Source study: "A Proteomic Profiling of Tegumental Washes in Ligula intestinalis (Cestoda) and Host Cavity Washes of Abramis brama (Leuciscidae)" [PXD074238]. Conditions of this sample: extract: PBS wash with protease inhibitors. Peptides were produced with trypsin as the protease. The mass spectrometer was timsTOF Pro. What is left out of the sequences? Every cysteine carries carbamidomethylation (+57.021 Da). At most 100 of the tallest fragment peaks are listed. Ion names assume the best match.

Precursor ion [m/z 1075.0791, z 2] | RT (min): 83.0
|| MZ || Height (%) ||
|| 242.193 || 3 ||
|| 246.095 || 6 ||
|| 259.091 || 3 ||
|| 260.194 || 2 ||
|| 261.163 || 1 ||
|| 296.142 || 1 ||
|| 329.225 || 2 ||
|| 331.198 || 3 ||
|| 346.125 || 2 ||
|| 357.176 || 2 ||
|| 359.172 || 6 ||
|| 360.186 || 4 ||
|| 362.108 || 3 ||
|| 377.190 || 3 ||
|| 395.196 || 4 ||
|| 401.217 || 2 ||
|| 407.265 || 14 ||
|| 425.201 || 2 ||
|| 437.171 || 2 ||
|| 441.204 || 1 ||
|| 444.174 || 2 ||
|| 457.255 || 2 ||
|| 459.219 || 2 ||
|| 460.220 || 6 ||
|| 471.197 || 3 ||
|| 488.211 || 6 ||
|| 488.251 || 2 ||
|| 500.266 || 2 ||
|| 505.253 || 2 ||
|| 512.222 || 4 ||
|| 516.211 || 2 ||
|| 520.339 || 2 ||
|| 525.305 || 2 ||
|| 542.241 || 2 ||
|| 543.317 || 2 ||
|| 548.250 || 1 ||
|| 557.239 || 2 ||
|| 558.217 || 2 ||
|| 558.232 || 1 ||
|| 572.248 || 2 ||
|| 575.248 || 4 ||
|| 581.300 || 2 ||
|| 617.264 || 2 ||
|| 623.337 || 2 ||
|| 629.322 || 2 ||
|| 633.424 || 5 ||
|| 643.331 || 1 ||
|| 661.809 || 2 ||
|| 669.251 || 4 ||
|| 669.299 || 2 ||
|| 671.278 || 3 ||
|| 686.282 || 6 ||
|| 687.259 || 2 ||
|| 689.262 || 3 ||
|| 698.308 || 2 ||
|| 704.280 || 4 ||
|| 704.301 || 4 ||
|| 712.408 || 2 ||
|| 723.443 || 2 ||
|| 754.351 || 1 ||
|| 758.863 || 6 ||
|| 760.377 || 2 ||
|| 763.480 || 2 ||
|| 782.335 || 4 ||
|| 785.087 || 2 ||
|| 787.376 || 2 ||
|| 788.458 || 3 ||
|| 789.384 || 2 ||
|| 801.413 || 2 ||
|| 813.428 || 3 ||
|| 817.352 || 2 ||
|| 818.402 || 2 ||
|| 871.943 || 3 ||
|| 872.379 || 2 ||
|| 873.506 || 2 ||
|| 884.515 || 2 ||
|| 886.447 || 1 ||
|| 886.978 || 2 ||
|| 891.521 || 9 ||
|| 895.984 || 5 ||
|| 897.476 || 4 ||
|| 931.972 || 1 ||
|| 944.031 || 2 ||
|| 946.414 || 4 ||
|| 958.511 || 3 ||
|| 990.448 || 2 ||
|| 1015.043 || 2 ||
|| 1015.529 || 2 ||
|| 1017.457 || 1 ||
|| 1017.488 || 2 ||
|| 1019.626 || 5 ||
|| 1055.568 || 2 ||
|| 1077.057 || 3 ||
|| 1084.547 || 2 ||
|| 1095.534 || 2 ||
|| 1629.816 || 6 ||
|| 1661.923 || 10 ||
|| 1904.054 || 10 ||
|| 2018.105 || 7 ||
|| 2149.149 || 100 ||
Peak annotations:
260.194	y2
407.265	y3
520.339	y4
633.424	y5
891.521	y7
1019.626	y8
723.443	y12²⁺
1661.923	y14
895.984	y15²⁺
1904.054	y16
2018.105	y17
246.095	b2
359.172	b3
488.211	b4
575.248	b5
704.301	b6
946.414	b8
1017.457	b9
758.863	b13²⁺
1629.816	b14
871.943	b15²⁺
873.506	y7-H2O
886.978	y15-H2O²⁺
944.031	y16-NH3²⁺
471.197	b4-NH3
557.239	b5-H2O
558.217	b5-NH3
686.282	b6-H2O
687.259	b6-NH3
460.220	a4
2149.149	parent
346.125	internal ESE
357.176	internal NLE
Likeliest peptide: MNLESEIEALKEELIFLK - 99%
Mods: none | Calculated monoisotopic mass: 2148.1388 Da | Explained intensity: 63% | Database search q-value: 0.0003 | Stretches of unproven order: I7-E8, L17-K18